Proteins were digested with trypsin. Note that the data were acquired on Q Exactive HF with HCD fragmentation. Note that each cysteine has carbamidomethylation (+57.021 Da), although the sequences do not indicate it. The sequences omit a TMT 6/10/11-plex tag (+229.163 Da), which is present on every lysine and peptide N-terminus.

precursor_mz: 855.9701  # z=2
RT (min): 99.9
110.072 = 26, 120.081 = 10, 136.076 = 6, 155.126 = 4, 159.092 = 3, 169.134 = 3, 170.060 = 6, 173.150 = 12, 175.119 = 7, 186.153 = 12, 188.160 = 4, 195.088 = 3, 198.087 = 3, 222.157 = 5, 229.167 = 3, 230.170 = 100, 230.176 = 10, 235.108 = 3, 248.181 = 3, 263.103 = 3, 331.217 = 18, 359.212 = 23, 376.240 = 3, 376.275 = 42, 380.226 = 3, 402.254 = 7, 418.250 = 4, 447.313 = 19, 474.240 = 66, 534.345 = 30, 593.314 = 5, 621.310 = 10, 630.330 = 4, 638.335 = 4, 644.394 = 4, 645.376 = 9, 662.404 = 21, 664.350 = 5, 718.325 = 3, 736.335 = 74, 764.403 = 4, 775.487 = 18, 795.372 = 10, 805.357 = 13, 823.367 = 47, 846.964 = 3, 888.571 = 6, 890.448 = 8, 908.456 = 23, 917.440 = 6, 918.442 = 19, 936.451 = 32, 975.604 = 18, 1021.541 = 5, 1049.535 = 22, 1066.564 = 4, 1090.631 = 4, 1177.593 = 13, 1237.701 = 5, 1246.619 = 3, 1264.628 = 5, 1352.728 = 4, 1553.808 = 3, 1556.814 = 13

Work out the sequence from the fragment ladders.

Precursor record: m/z 855.9701 | charge 2+ | neutral mass 1709.926 Da.

Series: y; read from: C-terminus; start: water plus a proton (19.018):
y1 376.275: +357.257 = K(+229.16)
y2 447.313: +71.038 = A
y3 534.345: +87.032 = S
y4 662.404: +128.059 = Q
y5 775.487: +113.083 = L/I
y6 888.571: +113.084 = L/I
y7 975.604: +87.033 = S
y8 1090.631: +115.027 = D
y9 1237.701: +147.070 = F
y10 1352.728: +115.027 = D
Subtract the last y ion from the whole peptide (MH+): 358.20 = E with the terminal +229.16

The b ions, taken from the N-terminus, build up from a proton (1.007):
b1 359.212: +358.205 = E with the terminal +229.16
b2 474.240: +115.028 = D
b3 621.310: +147.070 = F
b4 736.335: +115.025 = D
b5 823.367: +87.032 = S
b6 936.451: +113.084 = L/I
b7 1049.535: +113.084 = L/I
b8 1177.593: +128.058 = Q
b9 1264.628: +87.035 = S
MH+ - H2O - last b ion: 428.29 = a gap, perhaps A + K(+229.16)

Answer: the peptide is EDFDSLLQSAK, with calculated mass 1709.924 Da. Note that the steps do not separate L from I.

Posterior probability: 99%
Labelled peaks:
F immonium	120.081
intact tag	230.170
int. DF-CO	235.108
int. DF	263.103
a1	331.217
b1	359.212
y1	376.275
y2	447.313
b2	474.240
y3	534.345
a3	593.314
b3	621.310
y4-H2O	644.394
y4-NH3	645.376
y4	662.404
b4-H2O	718.325
b4	736.335
y5	775.487
a5	795.372
b5-H2O	805.357
b5	823.367
precursor-H2O++	846.964
y6	888.571
a6	908.456
b6-H2O	918.442
b6	936.451
y7	975.604
a7	1021.541
b7	1049.535
y8	1090.631
b8	1177.593
y9	1237.701
b9-H2O	1246.619
b9	1264.628
y10	1352.728